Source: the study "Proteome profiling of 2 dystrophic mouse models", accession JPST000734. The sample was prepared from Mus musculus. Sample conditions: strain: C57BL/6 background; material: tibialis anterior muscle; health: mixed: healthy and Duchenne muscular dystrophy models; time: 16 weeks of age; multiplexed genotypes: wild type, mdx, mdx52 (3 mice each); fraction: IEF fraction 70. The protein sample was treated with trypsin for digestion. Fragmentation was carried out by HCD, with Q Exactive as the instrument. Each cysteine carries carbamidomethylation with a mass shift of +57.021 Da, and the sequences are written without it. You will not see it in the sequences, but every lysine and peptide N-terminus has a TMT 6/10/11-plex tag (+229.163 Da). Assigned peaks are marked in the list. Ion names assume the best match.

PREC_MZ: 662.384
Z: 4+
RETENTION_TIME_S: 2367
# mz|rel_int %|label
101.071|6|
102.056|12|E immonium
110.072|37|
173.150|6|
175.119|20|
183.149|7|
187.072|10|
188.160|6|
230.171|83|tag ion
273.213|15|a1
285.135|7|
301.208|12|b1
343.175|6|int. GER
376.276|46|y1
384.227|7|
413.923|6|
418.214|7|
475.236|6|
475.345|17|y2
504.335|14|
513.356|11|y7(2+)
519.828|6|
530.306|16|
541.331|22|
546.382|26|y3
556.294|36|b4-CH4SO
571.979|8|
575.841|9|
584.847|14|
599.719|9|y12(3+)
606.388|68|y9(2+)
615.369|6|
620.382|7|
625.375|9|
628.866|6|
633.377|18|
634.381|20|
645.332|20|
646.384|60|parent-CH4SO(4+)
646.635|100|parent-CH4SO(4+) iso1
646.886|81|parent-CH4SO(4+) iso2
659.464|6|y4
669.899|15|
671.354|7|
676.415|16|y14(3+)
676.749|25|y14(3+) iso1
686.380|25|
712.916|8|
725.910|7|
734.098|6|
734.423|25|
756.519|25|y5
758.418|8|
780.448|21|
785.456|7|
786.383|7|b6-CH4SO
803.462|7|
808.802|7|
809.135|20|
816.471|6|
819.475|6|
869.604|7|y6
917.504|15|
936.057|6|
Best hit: AM[Oxidation]GDTEIKDGERLPLAVK, 99%
Modifications: oxidation on M2
Chemical formula: C107[13C]12H203N26[15N]3O35S
Calculated monoisotopic mass: 2645.5031 Da